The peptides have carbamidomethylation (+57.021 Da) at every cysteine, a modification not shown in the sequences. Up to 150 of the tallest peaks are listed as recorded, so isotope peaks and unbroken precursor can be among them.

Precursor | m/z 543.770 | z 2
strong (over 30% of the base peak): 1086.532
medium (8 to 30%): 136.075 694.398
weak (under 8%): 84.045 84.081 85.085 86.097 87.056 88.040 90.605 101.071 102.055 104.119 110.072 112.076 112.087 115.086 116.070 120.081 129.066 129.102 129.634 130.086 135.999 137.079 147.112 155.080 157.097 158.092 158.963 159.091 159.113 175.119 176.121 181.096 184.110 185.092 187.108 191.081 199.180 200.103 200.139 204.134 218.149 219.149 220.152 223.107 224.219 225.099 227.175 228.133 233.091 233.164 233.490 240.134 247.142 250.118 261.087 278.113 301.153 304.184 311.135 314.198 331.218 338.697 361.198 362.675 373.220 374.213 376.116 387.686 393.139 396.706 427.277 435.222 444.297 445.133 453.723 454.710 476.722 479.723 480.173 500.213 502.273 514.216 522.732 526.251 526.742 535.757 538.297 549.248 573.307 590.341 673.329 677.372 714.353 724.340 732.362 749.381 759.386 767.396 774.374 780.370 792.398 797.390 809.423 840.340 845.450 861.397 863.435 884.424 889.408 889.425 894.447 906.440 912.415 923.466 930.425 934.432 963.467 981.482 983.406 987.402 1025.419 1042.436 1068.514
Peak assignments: 86.097 immonium L/I; 87.056 immonium N; 88.040 immonium D; 112.087 immonium R-NH3; 136.075 immonium Y; 137.079 immonium Y isotope; 158.092 y1-NH3; 175.119 y1; 176.121 y1 isotope; 250.118 a2; 261.087 b2-NH3; 278.113 b2; 304.184 y4++; 331.218 y2; 338.697 y5-H2O++; 376.116 b3-NH3; 393.139 b3; 396.706 y6-NH3++; 427.277 y3-NH3; 453.723 y7-NH3++; 480.173 b4; 590.341 y4-NH3; 677.372 y5-NH3; 694.398 y5; 792.398 y6-NH3; 809.423 y6; 884.424 a7; 906.440 y7-NH3; 912.415 b7; 923.466 y7; 1086.532 p
Proposed peptides: {"YNDSYLRR": "99%"}
Chemical formula: C47H71N15O15 | Monoisotopic mass: 1085.5254 Da | Intensity explained: 73% | Cleavages seen: 6 of 7 | Observed mass: 1085.525 Da | Order not fixed by the main ion series: Y5-L6

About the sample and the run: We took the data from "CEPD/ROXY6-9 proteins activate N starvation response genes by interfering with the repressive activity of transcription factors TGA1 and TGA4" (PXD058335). This sample is of Arabidopsis thaliana origin. Sample conditions: strain: Col-0; material: root; treatment: biotin 150 µM, 1 h; extract: streptavidin pull-down of biotinylated proteins. The peptides result from digestion with trypsin. The mass spectrometer was Q Exactive HF. Fragment peaks have been charge-reduced to 1+ wherever their charge could be determined.